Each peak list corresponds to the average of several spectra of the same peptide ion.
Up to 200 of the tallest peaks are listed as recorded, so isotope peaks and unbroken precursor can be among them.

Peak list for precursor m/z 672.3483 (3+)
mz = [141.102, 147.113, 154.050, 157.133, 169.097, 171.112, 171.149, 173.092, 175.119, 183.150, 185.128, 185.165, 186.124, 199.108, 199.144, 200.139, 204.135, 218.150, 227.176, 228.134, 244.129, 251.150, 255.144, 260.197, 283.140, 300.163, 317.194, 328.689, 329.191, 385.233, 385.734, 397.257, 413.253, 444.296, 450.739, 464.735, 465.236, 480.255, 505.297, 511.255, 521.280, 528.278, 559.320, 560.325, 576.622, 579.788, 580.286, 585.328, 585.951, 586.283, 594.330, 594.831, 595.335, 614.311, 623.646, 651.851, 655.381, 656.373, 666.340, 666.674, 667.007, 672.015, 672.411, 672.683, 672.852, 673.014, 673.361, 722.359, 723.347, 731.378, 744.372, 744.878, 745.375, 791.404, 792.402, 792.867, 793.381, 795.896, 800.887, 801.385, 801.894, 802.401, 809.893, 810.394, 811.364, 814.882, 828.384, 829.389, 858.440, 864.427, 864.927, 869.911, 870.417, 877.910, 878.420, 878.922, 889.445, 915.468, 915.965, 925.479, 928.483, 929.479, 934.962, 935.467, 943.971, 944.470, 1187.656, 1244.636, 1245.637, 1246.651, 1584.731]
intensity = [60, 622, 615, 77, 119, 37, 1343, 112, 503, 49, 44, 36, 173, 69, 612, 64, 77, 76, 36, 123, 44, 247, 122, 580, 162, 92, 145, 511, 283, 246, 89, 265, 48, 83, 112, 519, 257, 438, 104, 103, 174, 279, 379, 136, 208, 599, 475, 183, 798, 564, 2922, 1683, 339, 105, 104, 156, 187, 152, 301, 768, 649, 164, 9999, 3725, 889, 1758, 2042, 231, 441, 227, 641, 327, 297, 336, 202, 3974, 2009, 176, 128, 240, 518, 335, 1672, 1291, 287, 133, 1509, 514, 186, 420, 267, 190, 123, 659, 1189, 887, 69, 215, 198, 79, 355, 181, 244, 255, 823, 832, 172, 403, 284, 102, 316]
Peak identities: 147.11: y1+, 260.20: y2+, 397.26: y3+, 1187.66: y10+, 594.33: y10++, 651.85: y11++, 744.37: y13++, 801.89: y14++, 858.44: y15++, 915.47: y16++, 943.97: y17++, 186.12: b2+, 300.16: b3+, 413.25: b4+, 528.28: b5+, 828.38: b8+, 809.89: b15++, 878.42: b16++, 934.96: b17++, 255.14: y4-NH3++, 585.33: y10-H2O++, 793.38: y14-NH3++, 169.10: b2-NH3+, 283.14: b3-NH3+, 511.26: b5-NH3+, 811.36: b8-NH3+, 800.89: b15-H2O++, 801.39: b15-NH3++, 869.91: b16-NH3++, 666.34: parent-H2O+++, 666.67: parent-NH3+++, 157.13: int. IA-CO, 171.11: int. GI, 185.13: int. IA, 200.14: int. NL-CO, 228.13: int. NL, 251.15: int. HI, 594.83: y10++ iso1, 595.34: y10++ iso2, 667.01: parent-NH3+++ iso1, 744.88: y13++ iso1, 745.38: y13++ iso2, 802.40: y14++ iso1, 810.39: b15++ iso1, 829.39: b8+ iso1, 870.42: b16-NH3++ iso1, 878.92: b16++ iso1, 915.97: y16++ iso1, 935.47: b17++ iso1, 944.47: y17++ iso1
Hits:
- KGNLDANN[+0.9840]YRTGIAEHIK 99%
Mods: deamidation on N8 | Protein: 5-methyltetrahydropteroyltriglutamate--homocysteine methyltransferase (metE, P25665) | Protein positions: 449-466 | Protein's organism: Escherichia coli

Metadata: The sample originates from Escherichia coli. The fragments were produced by HCD.